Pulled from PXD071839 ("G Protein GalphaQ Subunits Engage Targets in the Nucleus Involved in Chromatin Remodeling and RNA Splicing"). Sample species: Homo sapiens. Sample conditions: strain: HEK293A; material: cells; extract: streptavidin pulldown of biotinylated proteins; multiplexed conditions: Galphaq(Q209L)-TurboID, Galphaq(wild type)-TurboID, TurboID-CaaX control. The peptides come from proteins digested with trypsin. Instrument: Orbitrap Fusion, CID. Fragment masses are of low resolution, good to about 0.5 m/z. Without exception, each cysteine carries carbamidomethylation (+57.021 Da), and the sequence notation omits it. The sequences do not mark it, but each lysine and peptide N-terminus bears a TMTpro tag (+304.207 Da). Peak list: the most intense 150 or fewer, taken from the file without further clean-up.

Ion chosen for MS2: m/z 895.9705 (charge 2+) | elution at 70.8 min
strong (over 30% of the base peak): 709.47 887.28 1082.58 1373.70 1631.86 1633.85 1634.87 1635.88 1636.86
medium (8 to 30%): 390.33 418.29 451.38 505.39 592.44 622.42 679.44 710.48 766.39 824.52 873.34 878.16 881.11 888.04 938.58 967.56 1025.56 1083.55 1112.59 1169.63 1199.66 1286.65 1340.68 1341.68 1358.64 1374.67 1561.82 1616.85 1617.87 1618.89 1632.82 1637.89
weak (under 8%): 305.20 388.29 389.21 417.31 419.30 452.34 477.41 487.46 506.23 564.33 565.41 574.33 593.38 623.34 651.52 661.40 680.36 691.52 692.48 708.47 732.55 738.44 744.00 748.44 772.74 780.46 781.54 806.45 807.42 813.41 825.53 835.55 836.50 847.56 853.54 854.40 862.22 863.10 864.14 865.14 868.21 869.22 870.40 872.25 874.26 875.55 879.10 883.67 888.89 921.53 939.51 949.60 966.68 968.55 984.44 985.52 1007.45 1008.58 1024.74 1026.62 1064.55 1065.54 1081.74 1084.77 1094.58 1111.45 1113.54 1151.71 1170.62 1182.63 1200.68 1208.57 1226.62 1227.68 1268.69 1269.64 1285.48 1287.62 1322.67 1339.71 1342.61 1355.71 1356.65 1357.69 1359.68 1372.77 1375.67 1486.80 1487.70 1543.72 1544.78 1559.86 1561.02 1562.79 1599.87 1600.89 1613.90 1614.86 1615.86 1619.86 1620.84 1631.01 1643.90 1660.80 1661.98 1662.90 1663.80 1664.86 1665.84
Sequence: LSSSSSNDSGNK, 99%
Calculated monoisotopic mass: 1789.9303 Da
Error: -2.2 ppm
Bonds covered: 11 of 11
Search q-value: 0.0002
Taxon: Homo sapiens
Precursor neutral mass: 1789.926 Da
Labelled peaks: 451.38 [y1 +K] | 565.41 [y2 +N] | 622.42 [y3 +G] | 709.47 [y4 +S] | 824.52 [y5 +D] | 938.58 [y6 +N] | 1025.56 [y7 +S] | 1112.59 [y8 +S] | 1199.66 [y9 +S] | 1286.65 [y10 +S] | 1373.70 [y11 +S] | 418.29 [b1 +L] | 505.39 [b2 +S] | 592.44 [b3 +S] | 679.44 [b4 +S] | 766.39 [b5 +S] | 853.54 [b6 +S] | 967.56 [b7 +N] | 1082.58 [b8 +D] | 1169.63 [b9 +S] | 1226.62 [b10 +G] | 1340.68 [b11 +N] | 691.52 [y4-H2O] | 806.45 [y5-H2O] | 1268.69 [y10-H2O] | 1355.71 [y11-H2O] | 1356.65 [y11-NH3] | 574.33 [b3-H2O] | 661.40 [b4-H2O] | 748.44 [b5-H2O] | 835.55 [b6-H2O] | 1064.55 [b8-H2O] | 1065.54 [b8-NH3] | 1208.57 [b10-H2O] | 390.33 [a1] | 477.41 [a2] | 564.33 [a3] | 651.52 [a4] | 738.44 [a5] | 887.28 [parent-H2O++] | 419.30 [b1 isotope] | 452.34 [y1 isotope] | 506.23 [b2 isotope] | 593.38 [b3 isotope] | 623.34 [y3 isotope] | 680.36 [b4 isotope] | 710.48 [y4 isotope] | 836.50 [b6-H2O isotope] | 854.40 [b6 isotope] | 968.55 [b7 isotope] | 1026.62 [y7 isotope] | 1083.55 [b8 isotope] | 1113.54 [y8 isotope] | 1170.62 [b9 isotope] | 1200.68 [y9 isotope] | 1227.68 [b10 isotope] | 1287.62 [y10 isotope] | 1341.68 [b11 isotope] | 1357.69 [y11-NH3 isotope] | 1374.67 [y11 isotope]